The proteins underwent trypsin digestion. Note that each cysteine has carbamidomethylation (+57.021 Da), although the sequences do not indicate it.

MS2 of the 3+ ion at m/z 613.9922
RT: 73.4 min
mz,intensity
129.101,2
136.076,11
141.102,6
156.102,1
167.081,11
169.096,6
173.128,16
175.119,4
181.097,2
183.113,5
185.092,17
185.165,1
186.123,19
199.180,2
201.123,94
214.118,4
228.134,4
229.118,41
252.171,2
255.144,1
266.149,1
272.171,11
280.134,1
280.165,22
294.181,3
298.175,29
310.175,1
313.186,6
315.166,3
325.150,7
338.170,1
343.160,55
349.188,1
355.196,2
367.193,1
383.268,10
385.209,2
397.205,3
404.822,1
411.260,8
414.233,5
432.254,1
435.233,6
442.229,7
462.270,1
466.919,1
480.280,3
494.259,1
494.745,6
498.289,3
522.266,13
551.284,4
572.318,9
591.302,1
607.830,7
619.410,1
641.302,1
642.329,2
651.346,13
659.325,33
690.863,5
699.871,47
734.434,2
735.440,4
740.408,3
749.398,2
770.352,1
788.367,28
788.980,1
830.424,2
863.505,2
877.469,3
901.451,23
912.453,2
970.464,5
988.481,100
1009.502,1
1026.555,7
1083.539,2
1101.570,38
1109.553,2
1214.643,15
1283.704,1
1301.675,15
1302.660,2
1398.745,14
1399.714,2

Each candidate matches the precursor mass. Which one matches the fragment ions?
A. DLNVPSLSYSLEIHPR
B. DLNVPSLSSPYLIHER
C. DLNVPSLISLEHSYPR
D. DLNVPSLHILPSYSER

Answer: C, DLNVPSLISLEHSYPR. The b and y ions that match come to 14 for A, 13 for B, 21 for C and 13 for D.

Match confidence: near certain
Assigned peaks:
136.076	imm. Y
167.081	int PS-H2O
175.119	y_1
185.092	int PS
186.123	int NV-CO
201.123	a_2
214.118	int NV
228.134	int LN
229.118	b_2
255.144	y_2-NH3
272.171	y_2
280.165	int PSL-H2O
298.175	int PSL
315.166	a_3
325.150	b_3-H2O
343.160	b_3
411.260	int PSLI
414.233	a_4
435.233	y_3
442.229	b_4
494.745	y_8²⁺
498.289	int PSLIS
522.266	y_4
551.284	y_9²⁺
607.830	y_10²⁺
651.346	y_11²⁺
659.325	y_5
690.863	y_12-H2O²⁺
699.871	y_12²⁺
749.398	y_13²⁺
770.352	y_6-H2O
788.367	y_6
901.451	y_7
970.464	y_8-H2O
988.481	y_8
1101.570	y_9
1214.643	y_10
1301.675	y_11
1398.745	y_12